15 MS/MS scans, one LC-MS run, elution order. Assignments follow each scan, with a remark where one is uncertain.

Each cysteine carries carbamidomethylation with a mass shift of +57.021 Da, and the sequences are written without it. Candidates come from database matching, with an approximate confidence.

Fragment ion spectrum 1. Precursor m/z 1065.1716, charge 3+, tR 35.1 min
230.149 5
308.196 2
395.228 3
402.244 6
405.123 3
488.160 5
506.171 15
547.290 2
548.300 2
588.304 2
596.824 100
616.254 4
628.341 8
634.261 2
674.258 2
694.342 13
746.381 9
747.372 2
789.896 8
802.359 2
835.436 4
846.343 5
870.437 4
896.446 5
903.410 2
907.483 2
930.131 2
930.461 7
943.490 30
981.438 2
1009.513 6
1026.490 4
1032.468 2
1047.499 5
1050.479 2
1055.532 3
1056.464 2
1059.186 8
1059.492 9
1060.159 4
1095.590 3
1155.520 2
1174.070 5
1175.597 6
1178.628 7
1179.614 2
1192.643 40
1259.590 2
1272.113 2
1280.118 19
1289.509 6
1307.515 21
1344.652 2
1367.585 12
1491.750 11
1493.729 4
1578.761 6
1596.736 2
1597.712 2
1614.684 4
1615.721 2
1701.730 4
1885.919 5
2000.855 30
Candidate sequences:
1. DSSDTKPDGSSTEPPISPSDPPKNQPEQRV selected as M+1 (prob. 90%)
Source protein: AAA+ ATPase domain-containing protein (A0A7M7G7F1)
Organism: Nasonia vitripennis
Interpreted peaks: y3 at 402.244, y5 at 628.341, y7 at 870.437, y9 at 1095.590, y9++ at 548.300, y10 at 1192.643, y10++ at 596.824, y13 at 1491.750, y13++ at 746.381, y14 at 1578.761, y14++ at 789.896, y17++ at 943.490, y22++ at 1174.070, y24++ at 1280.118, y29+++ at 1026.490, b4 at 405.123, b5 at 506.171, b6 at 634.261, b8 at 846.343, b13 at 1307.515, b16 at 1614.684, b17 at 1701.730, b20 at 2000.855, y10-NH3 at 1175.597, y10-NH3++ at 588.304, b5-H2O at 488.160, b6-H2O at 616.254, b13-H2O at 1289.509, parent++ at 1596.736, int. TK at 230.149, int. PPI at 308.196, int. PPIS at 395.228

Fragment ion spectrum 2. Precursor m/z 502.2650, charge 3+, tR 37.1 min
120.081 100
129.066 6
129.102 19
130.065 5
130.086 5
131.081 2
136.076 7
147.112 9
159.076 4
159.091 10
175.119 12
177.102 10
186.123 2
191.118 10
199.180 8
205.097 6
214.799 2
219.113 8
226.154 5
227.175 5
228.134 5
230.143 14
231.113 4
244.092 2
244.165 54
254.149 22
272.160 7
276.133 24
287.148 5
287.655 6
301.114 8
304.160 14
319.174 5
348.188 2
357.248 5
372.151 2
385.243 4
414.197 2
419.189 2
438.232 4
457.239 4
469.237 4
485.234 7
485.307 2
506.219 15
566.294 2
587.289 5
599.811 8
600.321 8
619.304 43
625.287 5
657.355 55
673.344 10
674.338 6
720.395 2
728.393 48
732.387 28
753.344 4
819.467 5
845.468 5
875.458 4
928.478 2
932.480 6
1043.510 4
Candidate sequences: unknown

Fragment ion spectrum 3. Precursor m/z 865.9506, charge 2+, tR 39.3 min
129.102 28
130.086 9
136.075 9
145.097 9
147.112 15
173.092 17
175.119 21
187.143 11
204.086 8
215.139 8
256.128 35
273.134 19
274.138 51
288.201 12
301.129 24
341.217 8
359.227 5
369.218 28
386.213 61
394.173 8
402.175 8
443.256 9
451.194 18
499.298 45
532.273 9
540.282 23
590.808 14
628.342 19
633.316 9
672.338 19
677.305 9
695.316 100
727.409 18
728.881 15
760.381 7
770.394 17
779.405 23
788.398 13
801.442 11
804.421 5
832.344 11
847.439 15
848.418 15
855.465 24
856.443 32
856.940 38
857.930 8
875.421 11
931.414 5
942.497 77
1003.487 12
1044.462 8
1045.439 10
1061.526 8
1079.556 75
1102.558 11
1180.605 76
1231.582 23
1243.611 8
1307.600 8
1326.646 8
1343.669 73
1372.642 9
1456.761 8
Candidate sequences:
1. TATIYTHSQVELPNR selected as M+1 (prob. 99%)
Source protein: Trans-1,2-dihydrobenzene-1,2-diol dehydrogenase (100117805, A0A7M7G8Z9)
Organism: Nasonia vitripennis
Interpreted peaks: y1 at 175.119, y3 at 386.213, y4 at 499.298, y5 at 628.342, y6 at 727.409, y7 at 855.465, y8 at 942.497, y9 at 1079.556, y9++ at 540.282, y10 at 1180.605, y10++ at 590.808, y11 at 1343.669, y11++ at 672.338, y12 at 1456.761, y12++ at 728.881, y13++ at 779.405, b2 at 173.092, b3 at 274.138, b7 at 788.398, b8 at 875.421, b9 at 1003.487, b10 at 1102.558, b11 at 1231.582, b3-H2O at 256.128, b4-H2O at 369.218, b5-H2O at 532.273, b6-H2O at 633.316, a2 at 145.097, parent-H2O++ at 856.443, parent-NH3++ at 856.940, int. TI-CO at 187.143, int. TI at 215.139, int. YTH at 402.175, Y immonium at 136.075

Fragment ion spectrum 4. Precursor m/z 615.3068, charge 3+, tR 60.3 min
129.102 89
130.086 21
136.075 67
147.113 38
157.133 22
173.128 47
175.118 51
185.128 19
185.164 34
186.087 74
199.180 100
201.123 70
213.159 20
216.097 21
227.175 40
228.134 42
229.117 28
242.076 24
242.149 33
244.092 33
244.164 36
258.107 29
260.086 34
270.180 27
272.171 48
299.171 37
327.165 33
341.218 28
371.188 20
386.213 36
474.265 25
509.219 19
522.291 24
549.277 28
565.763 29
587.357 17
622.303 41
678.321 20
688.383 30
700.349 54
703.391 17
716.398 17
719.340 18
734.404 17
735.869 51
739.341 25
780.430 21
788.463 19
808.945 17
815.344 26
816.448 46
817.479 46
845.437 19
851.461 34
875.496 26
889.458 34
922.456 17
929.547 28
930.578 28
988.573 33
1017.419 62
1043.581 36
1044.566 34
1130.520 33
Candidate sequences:
1. GDSLAGVLISDHEYPNR selected as M+1 (prob. 99%)
Source protein: Uncharacterized protein (100116163, A0A7M7PWH3)
Organism: Nasonia vitripennis
Interpreted peaks: y1 at 175.118, y3 at 386.213, y4 at 549.277, y5 at 678.321, y8++ at 509.219, y9 at 1130.520, y9++ at 565.763, y10++ at 622.303, y12++ at 700.349, y13++ at 735.869, b3 at 260.086, b3-H2O at 242.076, int. AGV at 228.134, int. LAG at 242.149, int. GVL at 270.180, int. LAGV at 341.218, Y immonium at 136.075

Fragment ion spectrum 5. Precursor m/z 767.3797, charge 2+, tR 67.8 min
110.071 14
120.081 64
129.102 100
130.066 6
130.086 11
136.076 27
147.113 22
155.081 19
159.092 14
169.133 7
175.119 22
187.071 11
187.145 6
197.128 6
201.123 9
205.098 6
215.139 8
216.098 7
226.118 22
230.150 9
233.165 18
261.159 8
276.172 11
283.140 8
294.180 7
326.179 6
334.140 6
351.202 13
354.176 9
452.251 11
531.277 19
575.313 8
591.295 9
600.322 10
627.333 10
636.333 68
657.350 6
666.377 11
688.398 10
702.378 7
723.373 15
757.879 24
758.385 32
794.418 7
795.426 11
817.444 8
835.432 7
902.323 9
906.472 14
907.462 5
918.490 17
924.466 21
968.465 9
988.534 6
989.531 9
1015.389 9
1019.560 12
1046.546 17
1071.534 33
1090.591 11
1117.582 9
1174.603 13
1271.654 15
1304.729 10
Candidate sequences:
1. EGFKFEETLTGFK selected as M+1 (prob. 90%)
Source protein: Phosphoglucomutase-2 (100117450, A0A7M7LLI5)
Organism: Nasonia vitripennis
Interpreted peaks: y1 at 147.113, y2 at 294.180, y3 at 351.202, y4 at 452.251, y6 at 666.377, y7 at 795.426, y8 at 924.466, y9 at 1071.534, y10++ at 600.322, b2 at 187.071, b3 at 334.140, y1-H2O at 129.102, y1-NH3 at 130.086, y2-H2O at 276.172, b5-H2O at 591.295, parent-H2O++ at 757.879, F immonium at 120.081, parent-H2O++ isotope at 758.385

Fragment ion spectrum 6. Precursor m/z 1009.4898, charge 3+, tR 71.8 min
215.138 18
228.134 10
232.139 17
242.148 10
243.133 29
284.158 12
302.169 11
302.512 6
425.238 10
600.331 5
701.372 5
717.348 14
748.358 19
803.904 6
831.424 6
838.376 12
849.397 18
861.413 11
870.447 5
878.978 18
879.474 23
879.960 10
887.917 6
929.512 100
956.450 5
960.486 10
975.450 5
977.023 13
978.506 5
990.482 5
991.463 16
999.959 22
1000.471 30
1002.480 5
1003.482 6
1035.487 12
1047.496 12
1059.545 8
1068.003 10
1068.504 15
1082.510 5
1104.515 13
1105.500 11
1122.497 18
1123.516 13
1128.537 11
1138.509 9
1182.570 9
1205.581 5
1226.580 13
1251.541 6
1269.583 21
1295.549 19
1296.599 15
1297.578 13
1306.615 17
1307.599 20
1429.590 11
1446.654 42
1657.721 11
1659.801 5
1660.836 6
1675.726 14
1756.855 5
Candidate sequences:
1. SLTICSGVDYTNINYQHVVCPDAVTAK selected as M+1 (prob. 80%)
2. SLTICSGVDYTN(deam)INYQHVVCPDAVTAK (prob. 5%)
Interpreted peaks, assuming the first: y7 at 701.372, y8 at 861.413, y9 at 960.486, y10 at 1059.545, y19++ at 1104.515, y21++ at 1182.570, b3 at 302.169, y23-NH3++ at 1297.578, b3-H2O at 284.158, b17-NH3++ at 975.450, parent-NH3+++ at 1003.482

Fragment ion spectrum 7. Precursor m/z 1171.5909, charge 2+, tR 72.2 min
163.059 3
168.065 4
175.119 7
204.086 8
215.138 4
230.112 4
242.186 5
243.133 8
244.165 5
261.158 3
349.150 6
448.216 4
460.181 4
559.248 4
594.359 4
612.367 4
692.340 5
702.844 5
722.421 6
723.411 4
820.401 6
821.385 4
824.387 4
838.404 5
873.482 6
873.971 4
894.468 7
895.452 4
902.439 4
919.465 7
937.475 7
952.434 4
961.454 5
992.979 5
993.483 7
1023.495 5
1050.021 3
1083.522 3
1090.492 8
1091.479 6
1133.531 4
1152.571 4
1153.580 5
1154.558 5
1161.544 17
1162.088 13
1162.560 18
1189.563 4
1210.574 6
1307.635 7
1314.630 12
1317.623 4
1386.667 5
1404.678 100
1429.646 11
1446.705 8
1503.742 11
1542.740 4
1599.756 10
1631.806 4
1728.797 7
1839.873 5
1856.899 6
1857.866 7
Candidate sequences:
1. ELLKQEGIDYQEGDVTSFIR selected as M+2 (prob. 99%)
Interpreted peaks: y1 at 175.119, y6 at 722.421, y8 at 894.468, y9 at 1023.495, y11 at 1314.630, y12 at 1429.646, y13 at 1542.740, y14 at 1599.756, y15 at 1728.797, y17++ at 992.979, b2 at 243.133, b5 at 612.367, b12 at 1446.705, b13 at 1503.742, b19++ at 1083.522, b5-H2O at 594.359, b6-H2O at 723.411, a2 at 215.138, parent-NH3++ at 1162.088, y17++ isotope at 993.483

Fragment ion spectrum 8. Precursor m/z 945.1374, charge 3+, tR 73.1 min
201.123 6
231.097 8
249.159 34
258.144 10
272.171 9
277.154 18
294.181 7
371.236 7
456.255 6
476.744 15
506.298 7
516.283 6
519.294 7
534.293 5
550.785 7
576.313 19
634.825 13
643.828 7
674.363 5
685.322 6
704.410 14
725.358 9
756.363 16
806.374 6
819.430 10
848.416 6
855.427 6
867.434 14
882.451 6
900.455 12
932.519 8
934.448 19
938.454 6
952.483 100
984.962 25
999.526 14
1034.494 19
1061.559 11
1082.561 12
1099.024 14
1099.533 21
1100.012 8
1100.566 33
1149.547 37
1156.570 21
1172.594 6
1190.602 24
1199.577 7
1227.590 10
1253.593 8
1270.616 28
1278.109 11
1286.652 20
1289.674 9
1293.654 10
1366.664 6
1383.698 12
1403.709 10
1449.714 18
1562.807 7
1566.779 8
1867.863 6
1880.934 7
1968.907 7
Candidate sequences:
1. VTGRPYPEVTWYINGFPVANDATHK selected as M+1 (prob. 99%)
Interpreted peaks: y4 at 456.255, y6 at 685.322, y7 at 756.363, y8 at 855.427, y9 at 952.483, y9++ at 476.744, y11 at 1156.570, y12 at 1270.616, y13 at 1383.698, b2 at 201.123, b3 at 258.144, b6 at 674.363, b8 at 900.455, b9 at 999.526, b10 at 1100.566, b10++ at 550.785, b11 at 1286.652, b11++ at 643.828, b12 at 1449.714, b12++ at 725.358, b13 at 1562.807, b15++ at 867.434, b16 at 1880.934, y12-NH3 at 1253.593, y13-NH3 at 1366.664, b8-H2O at 882.451, b10-H2O at 1082.561, b11-H2O++ at 634.825, int. YI-CO at 249.159, int. YI at 277.154

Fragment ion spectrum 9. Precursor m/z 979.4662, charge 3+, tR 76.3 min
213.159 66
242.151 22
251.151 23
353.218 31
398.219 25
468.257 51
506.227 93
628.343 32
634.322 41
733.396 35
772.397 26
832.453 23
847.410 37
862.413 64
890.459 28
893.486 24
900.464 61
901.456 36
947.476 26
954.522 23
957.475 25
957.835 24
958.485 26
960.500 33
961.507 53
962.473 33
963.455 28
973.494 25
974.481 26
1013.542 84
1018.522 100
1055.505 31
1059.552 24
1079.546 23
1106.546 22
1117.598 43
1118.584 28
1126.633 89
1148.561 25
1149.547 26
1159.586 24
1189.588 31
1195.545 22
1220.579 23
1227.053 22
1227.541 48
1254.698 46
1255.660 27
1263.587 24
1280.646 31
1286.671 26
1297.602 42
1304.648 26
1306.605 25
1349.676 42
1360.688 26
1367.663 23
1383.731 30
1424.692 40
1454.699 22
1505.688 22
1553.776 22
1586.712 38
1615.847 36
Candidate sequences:
1. NVQPEQMPSPQLPTWQDCHELWSK selected as M+1 (prob. 40%)
2. DSSLIDADLQTCSNCSNGRIVKVNNR (prob. 20%)
Interpreted peaks, assuming the first: y12 at 1586.712, y21++ at 1297.602, b12 at 1349.676

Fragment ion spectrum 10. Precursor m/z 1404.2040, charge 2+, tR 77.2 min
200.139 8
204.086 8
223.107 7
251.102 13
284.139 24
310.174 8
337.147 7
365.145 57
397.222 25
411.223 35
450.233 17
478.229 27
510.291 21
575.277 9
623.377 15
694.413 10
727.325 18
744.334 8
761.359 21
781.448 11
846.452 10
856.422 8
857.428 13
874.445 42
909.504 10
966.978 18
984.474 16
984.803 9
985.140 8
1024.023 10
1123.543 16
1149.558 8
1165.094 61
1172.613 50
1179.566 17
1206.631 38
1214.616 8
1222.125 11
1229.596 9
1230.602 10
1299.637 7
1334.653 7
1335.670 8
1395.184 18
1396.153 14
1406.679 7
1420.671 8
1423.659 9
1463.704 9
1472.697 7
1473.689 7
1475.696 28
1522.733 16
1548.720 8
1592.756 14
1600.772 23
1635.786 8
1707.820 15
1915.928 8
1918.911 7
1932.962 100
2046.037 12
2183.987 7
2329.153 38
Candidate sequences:
1. SYNIPWLPKDEEQPAEQSALVTYK selected as M+1 (prob. 99%)
Interpreted peaks: y2 at 310.174, y3 at 411.223, y4 at 510.291, y5 at 623.377, y6 at 694.413, y7 at 781.448, y8 at 909.504, y11 at 1206.631, y14 at 1592.756, y15 at 1707.820, y17 at 1932.962, y17++ at 966.978, y18 at 2046.037, y20 at 2329.153, y20++ at 1165.094, b2 at 251.102, b3 at 365.145, b4 at 478.229, b5 at 575.277, b6 at 761.359, b7 at 874.445, b10 at 1214.616, b12 at 1472.697, b13 at 1600.772, b19 at 2183.987, y17-NH3 at 1915.928, b6-NH3 at 744.334, b7-H2O at 856.422, b7-NH3 at 857.428, a2 at 223.107, a3 at 337.147, a4 at 450.233, a7 at 846.452, parent-NH3++ at 1395.184, int. PW at 284.139, int. IPW at 397.222, int. PKDEEQ at 727.325, b12 isotope at 1473.689

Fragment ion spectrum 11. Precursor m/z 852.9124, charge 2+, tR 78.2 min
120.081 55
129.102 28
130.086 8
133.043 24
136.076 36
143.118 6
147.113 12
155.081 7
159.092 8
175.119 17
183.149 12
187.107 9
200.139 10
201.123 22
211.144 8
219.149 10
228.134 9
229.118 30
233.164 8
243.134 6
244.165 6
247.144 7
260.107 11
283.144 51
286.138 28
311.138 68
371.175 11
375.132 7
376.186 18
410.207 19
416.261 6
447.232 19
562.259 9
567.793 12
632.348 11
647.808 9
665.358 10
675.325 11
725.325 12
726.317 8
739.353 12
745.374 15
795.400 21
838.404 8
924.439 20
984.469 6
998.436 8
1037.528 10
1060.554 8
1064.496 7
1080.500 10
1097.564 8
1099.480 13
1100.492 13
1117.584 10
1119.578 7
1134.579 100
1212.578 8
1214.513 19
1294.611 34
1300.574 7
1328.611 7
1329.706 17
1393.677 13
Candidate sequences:
1. YFVCPIEYSEALGR selected as M+1 (prob. 99%)
Source protein: Phosphatidate cytidylyltransferase (A0A7M7G2P6)
Organism: Nasonia vitripennis
Interpreted peaks: y1 at 175.119, y4 at 416.261, y7 at 795.400, y8 at 924.439, y9 at 1037.528, y10 at 1134.579, y10++ at 567.793, y11 at 1294.611, y11++ at 647.808, y12 at 1393.677, b2 at 311.138, b3 at 410.207, a2 at 283.144, int. PI-CO at 183.149, int. PI at 211.144, int. FV-CO at 219.149, int. IE at 243.134, int. FV at 247.144, int. VC at 260.107, int. CPI at 371.175, F immonium at 120.081, C(cam) immonium at 133.043, Y immonium at 136.076

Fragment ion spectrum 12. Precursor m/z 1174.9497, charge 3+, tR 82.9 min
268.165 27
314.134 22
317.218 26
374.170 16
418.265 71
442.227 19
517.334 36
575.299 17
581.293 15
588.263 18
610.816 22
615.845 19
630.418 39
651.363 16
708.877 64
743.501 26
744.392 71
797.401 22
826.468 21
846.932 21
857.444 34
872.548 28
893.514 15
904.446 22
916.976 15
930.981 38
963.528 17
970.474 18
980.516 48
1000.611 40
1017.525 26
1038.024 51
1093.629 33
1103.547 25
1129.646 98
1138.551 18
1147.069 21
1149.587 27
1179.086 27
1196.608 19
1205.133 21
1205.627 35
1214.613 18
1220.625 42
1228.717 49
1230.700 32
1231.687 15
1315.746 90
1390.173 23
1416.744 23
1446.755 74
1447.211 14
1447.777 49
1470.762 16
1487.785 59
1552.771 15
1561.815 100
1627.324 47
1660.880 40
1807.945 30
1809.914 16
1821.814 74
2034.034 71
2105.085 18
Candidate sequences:
1. GPIPTDKLASIHADAPEFVDMSVEQEILVTGIK selected as M+2 (prob. 99%)
Source protein: ATP synthase subunit beta (A0A7M6UFJ1)
Organism: Nasonia vitripennis
Interpreted peaks: y3 at 317.218, y4 at 418.265, y5 at 517.334, y6 at 630.418, y7 at 743.501, y8 at 872.548, y9 at 1000.611, y10 at 1129.646, y11 at 1228.717, y12 at 1315.746, y14 at 1561.815, y15 at 1660.880, y16 at 1807.945, y18 at 2034.034, y18++ at 1017.525, y19 at 2105.085, y22++ at 1214.613, y27++ at 1470.762, y30++ at 1627.324, b3 at 268.165, b6 at 581.293, b9 at 893.514, b11 at 1093.629, b12++ at 615.845, b13++ at 651.363, b14 at 1416.744, b14++ at 708.877, b15 at 1487.785, b15++ at 744.392, b17++ at 857.444, b18++ at 930.981, b19++ at 980.516, b20++ at 1038.024, b21++ at 1103.547, b22++ at 1147.069, b23++ at 1196.608, b22-NH3++ at 1138.551, int. PTD at 314.134, int. PEF at 374.170, int. PTDK at 442.227, int. PEFVD at 588.263

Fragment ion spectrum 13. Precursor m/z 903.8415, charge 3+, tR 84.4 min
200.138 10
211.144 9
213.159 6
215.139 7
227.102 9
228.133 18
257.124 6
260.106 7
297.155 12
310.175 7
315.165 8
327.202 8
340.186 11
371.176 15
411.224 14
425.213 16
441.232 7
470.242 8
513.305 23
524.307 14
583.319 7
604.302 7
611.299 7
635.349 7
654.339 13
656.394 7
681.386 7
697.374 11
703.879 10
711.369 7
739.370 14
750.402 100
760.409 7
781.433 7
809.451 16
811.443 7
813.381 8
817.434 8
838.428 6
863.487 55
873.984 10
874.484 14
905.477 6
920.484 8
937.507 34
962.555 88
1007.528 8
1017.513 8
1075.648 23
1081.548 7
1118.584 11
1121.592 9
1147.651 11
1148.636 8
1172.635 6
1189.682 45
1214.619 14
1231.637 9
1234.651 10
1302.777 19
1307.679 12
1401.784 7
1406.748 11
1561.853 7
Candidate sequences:
1. VVKGEPAQQPLCVLNIVLPEITYK selected as M+1 (prob. 99%)
Interpreted peaks: y2 at 310.175, y3 at 411.224, y4 at 524.307, y6 at 750.402, y7 at 863.487, y8 at 962.555, y9 at 1075.648, y10 at 1189.682, y11 at 1302.777, y13 at 1561.853, y13++ at 781.433, b5 at 513.305, b7 at 681.386, b8 at 809.451, b9 at 937.507, b11 at 1147.651, b12 at 1307.679, b12++ at 654.339, b13 at 1406.748, b13++ at 703.879, b14++ at 760.409, b15++ at 817.434, b16++ at 873.984, y5-H2O at 635.349, y10-NH3 at 1172.635, b9-NH3 at 920.484, int. LN-CO at 200.138, int. PL at 211.144, int. VL at 213.159, int. IT at 215.139, int. EP at 227.102, int. LN at 228.133, int. QQ at 257.124, int. CV at 260.106, int. PAQ at 297.155, int. KGE at 315.165, int. VLN at 327.202, int. LPE at 340.186, int. PLC at 371.176, int. PAQQ at 425.213, int. PEIT at 441.232, int. PLCV at 470.242, int. PLCVLN at 697.374, b16++ isotope at 874.484

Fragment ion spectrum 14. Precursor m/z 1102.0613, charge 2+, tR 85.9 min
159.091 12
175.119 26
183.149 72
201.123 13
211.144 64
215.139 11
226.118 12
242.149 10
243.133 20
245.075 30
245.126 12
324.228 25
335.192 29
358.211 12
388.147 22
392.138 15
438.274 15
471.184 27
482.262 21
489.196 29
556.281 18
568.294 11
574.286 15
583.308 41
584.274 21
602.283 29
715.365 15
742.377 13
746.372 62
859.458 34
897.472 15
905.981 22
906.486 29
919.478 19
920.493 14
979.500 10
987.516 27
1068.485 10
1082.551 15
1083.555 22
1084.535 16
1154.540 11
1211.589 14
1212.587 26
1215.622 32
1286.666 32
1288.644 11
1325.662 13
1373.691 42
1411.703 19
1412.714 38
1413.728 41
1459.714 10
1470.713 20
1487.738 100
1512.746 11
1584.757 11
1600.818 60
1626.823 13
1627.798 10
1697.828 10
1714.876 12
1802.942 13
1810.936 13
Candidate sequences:
1. EDFPIINSADLQIYTFSTK selected as M+1 (prob. 99%)
Interpreted peaks: y3 at 335.192, y4 at 482.262, y5 at 583.308, y6 at 746.372, y7 at 859.458, y8 at 987.516, y10 at 1215.622, y11 at 1286.666, y12 at 1373.691, y13 at 1487.738, y14 at 1600.818, y16 at 1810.936, y16++ at 905.981, y17++ at 979.500, b2 at 245.075, b3 at 392.138, b4 at 489.196, b5 at 602.283, b6 at 715.365, y9-NH3 at 1083.555, y13-NH3 at 1470.713, y16-NH3++ at 897.472, b4-H2O at 471.184, b5-H2O at 584.274, a5 at 574.286, int. PI-CO at 183.149, int. PI at 211.144, int. LQ at 242.149, int. FP at 245.126, int. PII at 324.228, int. FPI at 358.211, int. NSAD at 388.147, y16++ isotope at 906.486

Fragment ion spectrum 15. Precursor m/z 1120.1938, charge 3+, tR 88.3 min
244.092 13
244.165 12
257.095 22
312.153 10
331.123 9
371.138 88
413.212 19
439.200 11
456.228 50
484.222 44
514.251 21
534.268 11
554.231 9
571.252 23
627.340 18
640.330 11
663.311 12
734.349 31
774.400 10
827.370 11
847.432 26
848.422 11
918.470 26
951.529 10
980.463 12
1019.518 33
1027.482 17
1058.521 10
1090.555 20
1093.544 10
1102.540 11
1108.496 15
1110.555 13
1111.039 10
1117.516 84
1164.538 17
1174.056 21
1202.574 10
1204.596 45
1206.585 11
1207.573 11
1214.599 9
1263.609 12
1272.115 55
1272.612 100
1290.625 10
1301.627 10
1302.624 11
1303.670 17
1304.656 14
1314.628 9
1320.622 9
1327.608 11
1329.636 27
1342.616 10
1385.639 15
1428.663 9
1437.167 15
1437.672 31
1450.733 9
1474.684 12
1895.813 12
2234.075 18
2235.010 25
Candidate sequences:
1. AAEELIFGQDQVTSGASSDFVNATAIAEEMVR selected as M+2 (prob. 75%)
2. AAEELIFGQDQ(deam)VTSGASSDFVNATAIAEEMVR selected as M+1 (prob. 5%)
3. AAEELIFGQ(deam)DQVTSGASSDFVNATAIAEEMVR selected as M+1 (prob. 5%)
Interpreted peaks, assuming the first: y4 at 534.268, y5 at 663.311, y6 at 734.349, y7 at 847.432, y8 at 918.470, y9 at 1019.518, y10 at 1090.555, y11 at 1204.596, y12 at 1303.670, y13 at 1450.733, b5 at 514.251, b6 at 627.340, b7 at 774.400, b11 at 1202.574, b12 at 1301.627, b12 isotope at 1302.624

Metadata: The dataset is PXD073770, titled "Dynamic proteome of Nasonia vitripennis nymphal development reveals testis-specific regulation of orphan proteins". The sample analysed here came from Nasonia vitripennis. enzyme=trypsin. Mass spectrometer: Q Exactive HF.